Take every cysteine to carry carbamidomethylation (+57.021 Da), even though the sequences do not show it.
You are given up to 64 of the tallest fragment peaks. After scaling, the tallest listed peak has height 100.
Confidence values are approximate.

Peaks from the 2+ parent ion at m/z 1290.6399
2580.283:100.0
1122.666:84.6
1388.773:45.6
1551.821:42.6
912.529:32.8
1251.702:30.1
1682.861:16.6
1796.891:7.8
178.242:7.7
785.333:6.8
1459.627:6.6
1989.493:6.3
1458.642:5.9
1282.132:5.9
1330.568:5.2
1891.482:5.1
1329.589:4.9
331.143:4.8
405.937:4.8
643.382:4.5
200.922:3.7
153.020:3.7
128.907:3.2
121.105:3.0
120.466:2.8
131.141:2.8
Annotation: 643.38 [y(5)], 912.53 [y(8) +PTA], 1122.67 [y(10) +PI], 1251.70 [y(11) +E], 1388.77 [y(12) +H], 1551.82 [y(13) +Y], 1682.86 [y(14) +M], 331.14 [b(3) +MAQ], 785.33 [b(6) +QYY], 1329.59 [b(10)], 1458.64 [b(11) +E], 1282.13 [parent-17^2], 2580.28 [parent]
ID: MAQQYYLMYHEPIPTAQLVQR (0.90)
Precursor error: -0.5 ppm; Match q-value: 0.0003; Precursor neutral mass: 2579.265 Da; Residues whose order the peaks leave open: M1-Q3, Q4-Y6, P12-I13, P14-A16, Q17-R21

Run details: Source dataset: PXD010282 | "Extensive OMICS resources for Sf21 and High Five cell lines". Species in the dataset: Spodoptera frugiperda and Trichoplusia ni. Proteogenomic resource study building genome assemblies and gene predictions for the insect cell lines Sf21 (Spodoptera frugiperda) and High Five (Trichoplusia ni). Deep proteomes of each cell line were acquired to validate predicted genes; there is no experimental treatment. Sample details: strain: High Five; material: cells; extract: tryptic peptides, high pH reversed-phase prefractionated; method: MaxQuant Andromeda peak list, HCD FTMS. The peptides result from digestion with trypsin. Where isotope peaks gave a fragment's charge, it was converted to its singly charged m/z.